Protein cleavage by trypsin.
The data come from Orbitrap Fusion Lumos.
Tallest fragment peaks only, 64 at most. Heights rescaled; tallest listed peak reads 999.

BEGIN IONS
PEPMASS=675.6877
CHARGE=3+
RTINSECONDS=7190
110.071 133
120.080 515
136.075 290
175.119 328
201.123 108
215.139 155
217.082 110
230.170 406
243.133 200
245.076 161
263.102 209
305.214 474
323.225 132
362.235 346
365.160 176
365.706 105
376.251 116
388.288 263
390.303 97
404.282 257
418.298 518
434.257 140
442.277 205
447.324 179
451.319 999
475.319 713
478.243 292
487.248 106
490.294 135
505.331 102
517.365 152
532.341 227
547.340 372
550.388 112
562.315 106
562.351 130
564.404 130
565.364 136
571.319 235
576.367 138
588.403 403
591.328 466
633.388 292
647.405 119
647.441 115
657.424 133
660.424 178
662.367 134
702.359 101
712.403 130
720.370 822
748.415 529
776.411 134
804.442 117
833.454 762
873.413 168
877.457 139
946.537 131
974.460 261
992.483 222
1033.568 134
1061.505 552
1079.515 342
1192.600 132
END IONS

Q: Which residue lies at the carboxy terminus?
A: Arginine, symbol R.

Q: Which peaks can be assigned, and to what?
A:
m/z 720.370: y6
m/z 833.454: y7
m/z 475.319: b2
m/z 1061.505: b8-H2O
m/z 748.415: b5
m/z 305.214: intact tag
m/z 591.328: y5
m/z 362.235: b1
m/z 1079.515: b8
m/z 175.119: y1
m/z 478.243: y4
m/z 633.388: b4
m/z 532.341: b3
m/z 992.483: b7
m/z 243.133: internal IE
m/z 447.324: a2
m/z 365.160: y3
m/z 245.076: internal DE
m/z 215.139: internal IE-CO
m/z 877.457: b6
m/z 1033.568: y9
m/z 1192.600: b9
m/z 946.537: y8
m/z 217.082: internal TD
m/z 201.123: internal SL
m/z 702.359: y6-H2O

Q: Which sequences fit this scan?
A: (tmtpro)-GLGTDEDSLIEIICSR (firm)

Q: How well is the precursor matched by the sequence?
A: Referenced to the computed m/z of 675.6880, the error is -0.4 ppm.

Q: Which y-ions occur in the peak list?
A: y1, y3, y4, y5, y6, y7, y8 and y9.